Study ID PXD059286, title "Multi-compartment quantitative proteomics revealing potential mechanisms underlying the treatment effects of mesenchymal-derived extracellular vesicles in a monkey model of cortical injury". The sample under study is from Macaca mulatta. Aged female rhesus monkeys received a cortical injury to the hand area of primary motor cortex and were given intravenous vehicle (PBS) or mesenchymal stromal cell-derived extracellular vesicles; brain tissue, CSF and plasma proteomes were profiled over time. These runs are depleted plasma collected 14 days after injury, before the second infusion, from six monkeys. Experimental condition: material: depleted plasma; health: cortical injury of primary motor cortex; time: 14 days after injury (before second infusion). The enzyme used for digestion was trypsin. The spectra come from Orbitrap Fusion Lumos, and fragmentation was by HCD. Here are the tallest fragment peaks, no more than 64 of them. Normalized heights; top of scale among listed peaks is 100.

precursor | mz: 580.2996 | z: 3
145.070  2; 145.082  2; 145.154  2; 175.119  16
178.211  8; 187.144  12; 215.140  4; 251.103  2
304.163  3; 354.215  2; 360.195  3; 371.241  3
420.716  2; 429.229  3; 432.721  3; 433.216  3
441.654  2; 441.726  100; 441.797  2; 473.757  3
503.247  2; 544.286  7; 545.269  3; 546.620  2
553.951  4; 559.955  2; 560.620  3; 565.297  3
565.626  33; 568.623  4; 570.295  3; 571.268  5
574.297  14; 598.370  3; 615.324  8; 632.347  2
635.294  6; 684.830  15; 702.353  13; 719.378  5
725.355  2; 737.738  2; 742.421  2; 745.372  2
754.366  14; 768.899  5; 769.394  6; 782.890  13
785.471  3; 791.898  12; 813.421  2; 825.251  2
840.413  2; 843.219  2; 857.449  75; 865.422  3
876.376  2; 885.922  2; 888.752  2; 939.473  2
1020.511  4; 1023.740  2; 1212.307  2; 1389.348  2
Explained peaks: [(175.12, "y1"), (187.14, "a2"), (215.14, "b2"), (251.10, "internal YS"), (304.16, "y2"), (354.22, "b3-NH3"), (360.20, "y6^2+"), (371.24, "b3"), (420.72, "b8-NH3^2+"), (429.23, "b8^2+"), (432.72, "y7-H2O^2+"), (433.22, "y7-NH3^2+"), (441.73, "y7^2+"), (544.29, "y4-NH3"), (545.27, "b10-H2O^2+"), (546.62, "y14^3+"), (571.27, "y10^2+"), (574.30, "precursor-H2O^3+"), (598.37, "b5"), (615.32, "y5-NH3"), (632.35, "y5"), (635.29, "y11^2+"), (684.83, "y12^2+"), (702.35, "y6-NH3"), (719.38, "y6"), (742.42, "b7"), (754.37, "y13-NH3^2+"), (782.89, "b14^2+"), (840.41, "b8-NH3"), (857.45, "b8"), (865.42, "y7-NH3"), (1020.51, "b9")]
Peptide matches:
1. TLRVQGSDYSATRER, 99%
Mass error: +0.7 ppm | Share of listed intensity explained: 73% | Cleavages seen: 11 of 14 | Neutral mass: 1737.877 Da | Stretches of unproven order: G6-S7, A11-R13